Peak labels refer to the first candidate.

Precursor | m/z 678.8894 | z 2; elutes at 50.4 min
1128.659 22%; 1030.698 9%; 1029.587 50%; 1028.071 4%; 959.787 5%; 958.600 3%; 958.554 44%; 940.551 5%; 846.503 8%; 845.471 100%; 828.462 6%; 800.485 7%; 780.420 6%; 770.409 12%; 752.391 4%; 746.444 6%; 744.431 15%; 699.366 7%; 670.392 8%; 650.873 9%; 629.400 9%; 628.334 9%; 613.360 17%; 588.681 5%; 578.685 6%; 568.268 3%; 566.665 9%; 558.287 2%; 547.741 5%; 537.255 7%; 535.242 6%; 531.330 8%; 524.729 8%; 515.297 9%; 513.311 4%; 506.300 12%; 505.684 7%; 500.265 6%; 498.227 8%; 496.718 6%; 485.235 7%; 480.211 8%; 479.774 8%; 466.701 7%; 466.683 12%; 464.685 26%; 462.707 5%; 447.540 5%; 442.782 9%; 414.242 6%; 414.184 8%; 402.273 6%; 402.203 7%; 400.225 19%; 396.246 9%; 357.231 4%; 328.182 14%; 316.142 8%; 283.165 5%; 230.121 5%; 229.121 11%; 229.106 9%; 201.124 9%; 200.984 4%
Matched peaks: 845.471 y8, 1029.587 y10, 958.554 y9, 1128.659 y11, 613.360 b6, 744.431 y7, 328.182 b3, 506.300 y10-H2O++, 229.121 b2, 201.124 a2, 629.400 y6, 515.297 y10++, 479.774 y9++, 828.462 y8-NH3, 402.273 y4, 414.242 y8-H2O++, 940.551 y9-H2O, 513.311 y5-NH3
Possible identities:
1. DLVALTDVQAALK (prob. 0.99)
Chemical formula: C60H105N15O20
Explained intensity: 50%
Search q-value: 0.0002
Source protein: Uncharacterized protein (CCNA_00729, A0A0H3C7N4)
Protein's organism: Caulobacter vibrioides
Observed mass: 1355.764 Da

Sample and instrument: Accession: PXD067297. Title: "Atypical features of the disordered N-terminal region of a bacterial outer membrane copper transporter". The sample under study is from Caulobacter vibrioides NA1000. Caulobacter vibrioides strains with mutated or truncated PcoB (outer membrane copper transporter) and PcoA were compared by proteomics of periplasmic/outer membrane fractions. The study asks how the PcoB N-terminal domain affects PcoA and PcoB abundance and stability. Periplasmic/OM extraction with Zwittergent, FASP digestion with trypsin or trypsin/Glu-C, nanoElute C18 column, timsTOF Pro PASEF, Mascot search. Conditions of this sample: strain: NA1000; medium: PYE. Cleavage enzyme: trypsin. Mass spectrometer: timsTOF Pro.